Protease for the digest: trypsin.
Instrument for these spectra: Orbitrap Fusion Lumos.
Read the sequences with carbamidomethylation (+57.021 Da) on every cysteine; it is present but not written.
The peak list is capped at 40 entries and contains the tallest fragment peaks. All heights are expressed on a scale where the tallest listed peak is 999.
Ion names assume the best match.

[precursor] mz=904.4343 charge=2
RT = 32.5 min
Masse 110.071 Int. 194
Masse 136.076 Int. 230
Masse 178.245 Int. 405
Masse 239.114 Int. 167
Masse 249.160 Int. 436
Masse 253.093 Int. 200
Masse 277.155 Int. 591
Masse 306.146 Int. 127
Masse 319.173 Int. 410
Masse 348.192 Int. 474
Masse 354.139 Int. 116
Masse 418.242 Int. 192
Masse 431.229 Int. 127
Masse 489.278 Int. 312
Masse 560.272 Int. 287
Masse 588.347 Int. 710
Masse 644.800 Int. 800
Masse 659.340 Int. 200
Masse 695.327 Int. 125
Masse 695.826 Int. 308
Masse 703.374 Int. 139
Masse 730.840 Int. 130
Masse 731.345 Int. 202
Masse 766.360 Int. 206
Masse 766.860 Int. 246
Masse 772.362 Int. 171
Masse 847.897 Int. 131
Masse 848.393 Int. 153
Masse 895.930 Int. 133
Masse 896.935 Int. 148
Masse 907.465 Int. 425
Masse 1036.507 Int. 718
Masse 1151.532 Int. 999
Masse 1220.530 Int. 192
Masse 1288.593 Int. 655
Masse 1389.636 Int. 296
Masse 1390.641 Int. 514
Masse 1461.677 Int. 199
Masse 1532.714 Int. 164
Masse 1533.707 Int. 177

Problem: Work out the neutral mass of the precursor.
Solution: Neutral mass = 2 × (m/z − 1.00728) = 1806.854 Da.

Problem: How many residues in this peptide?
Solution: 17 residues.

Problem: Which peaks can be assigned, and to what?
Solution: y3 = 319.173; y4 = 418.242; y5 = 489.278; y6 = 588.347; y7 = 703.374; y9 = 907.465; y10 = 1036.507; y11 = 1151.532; y12 = 1288.593; y12++ = 644.800; y13 = 1389.636; y13++ = 695.327; y14++ = 730.840; y15++ = 766.360; y16++ = 847.897; b2 = 277.155; b3 = 348.192; b7 = 772.362; b11 = 1220.530; b13 = 1390.641; a2 = 249.160; TH internal = 239.114; HD internal = 253.093; YAA internal = 306.146; THD internal = 354.139; imm(H) = 110.071; imm(Y) = 136.076; y14++ iso1 = 731.345; y15++ iso1 = 766.860; y16++ iso1 = 848.393

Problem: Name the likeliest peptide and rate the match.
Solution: LYAATHDEGFDVAVGSR, probability 99%